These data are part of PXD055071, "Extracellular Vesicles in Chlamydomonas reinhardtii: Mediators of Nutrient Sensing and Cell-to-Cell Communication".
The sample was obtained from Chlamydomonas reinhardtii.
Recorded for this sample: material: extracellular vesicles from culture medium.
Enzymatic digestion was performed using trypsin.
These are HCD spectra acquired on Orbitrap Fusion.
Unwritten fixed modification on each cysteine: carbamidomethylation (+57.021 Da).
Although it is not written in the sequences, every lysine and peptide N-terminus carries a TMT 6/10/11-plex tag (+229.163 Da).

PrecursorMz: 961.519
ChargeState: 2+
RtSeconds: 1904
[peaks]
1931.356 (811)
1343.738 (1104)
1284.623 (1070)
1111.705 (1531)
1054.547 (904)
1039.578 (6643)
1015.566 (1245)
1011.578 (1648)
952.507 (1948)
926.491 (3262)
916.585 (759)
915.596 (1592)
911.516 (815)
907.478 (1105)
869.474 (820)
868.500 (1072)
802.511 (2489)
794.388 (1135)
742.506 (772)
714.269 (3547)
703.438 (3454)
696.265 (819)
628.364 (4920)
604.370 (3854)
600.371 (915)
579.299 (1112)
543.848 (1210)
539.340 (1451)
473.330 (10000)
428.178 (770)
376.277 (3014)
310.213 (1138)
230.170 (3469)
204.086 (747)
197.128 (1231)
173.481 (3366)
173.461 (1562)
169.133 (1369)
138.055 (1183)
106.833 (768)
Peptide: DAYSQLFTEVYK
Confidence in the match: 0.99
PTMs: only the fixed ones
Formula: C84[13C]8H138N16[15N]2O26
Calculated mass: 1921.0239 Da
Cleavages seen: 7 of 11
Species: Chlamydomonas reinhardtii
Observed mass: 1921.023 Da
Stretches of unproven order: D1-Y3, S4-Q5, T8-E9
Peak annotations:
- tag ion, 230.17
- y1, 376.28
- y2, 539.34
- b3, 579.30
- b5, 794.39
- y5, 868.50
- b6, 907.48
- p-H2O²⁺, 952.51
- y6, 1015.57
- b7, 1054.55
- b9, 1284.62
- y9, 1343.74